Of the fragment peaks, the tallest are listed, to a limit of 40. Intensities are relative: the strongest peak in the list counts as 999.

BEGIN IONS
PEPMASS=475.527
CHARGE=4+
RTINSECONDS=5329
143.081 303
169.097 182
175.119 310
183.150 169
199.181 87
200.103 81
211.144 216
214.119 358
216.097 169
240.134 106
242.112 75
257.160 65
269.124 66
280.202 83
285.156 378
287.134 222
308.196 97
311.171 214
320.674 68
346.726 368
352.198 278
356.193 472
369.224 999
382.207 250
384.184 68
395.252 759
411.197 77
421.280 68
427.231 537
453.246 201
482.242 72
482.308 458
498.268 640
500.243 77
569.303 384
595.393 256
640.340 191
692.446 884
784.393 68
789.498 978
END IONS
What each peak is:
* 175.119 = y1 +R
* 369.224 = y3 +PP
* 482.308 = y4 +I
* 595.393 = y5 +L
* 692.446 = y6 +P
* 346.726 = y6(2+)
* 789.498 = y7 +P
* 395.252 = y7(2+)
* 143.081 = b2 +AA
* 214.119 = b3 +A
* 285.156 = b4 +A
* 356.193 = b5 +A
* 427.231 = b6 +A
* 498.268 = b7 +A
* 569.303 = b8 +A
* 640.340 = b9 +A
* 352.198 = y3-17
* 257.160 = a4
* 183.150 = IP-28 internal
* 200.103 = GAA internal
* 211.144 = IP internal
* 216.097 = ASG internal
* 287.134 = AASG internal
* 308.196 = IPP internal
* 421.280 = IPPL internal
Rank 1: AAAAAAAAAASGAAIPPLIPPR
Match probability: 99%
PTMs: none
Chemical formula: C85H143N25O24
Bond coverage: 14 of 21
Protein: Insulin receptor substrate 4 (IRS4, O14654)
Residues: 124-145
Observed mass: 1898.079 Da

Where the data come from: The sample under study is from Homo sapiens. The sample: material: cultured cells; fraction: HILIC fraction 9. Cleaved with trypsin. The technique used to fragment the peptides was HCD.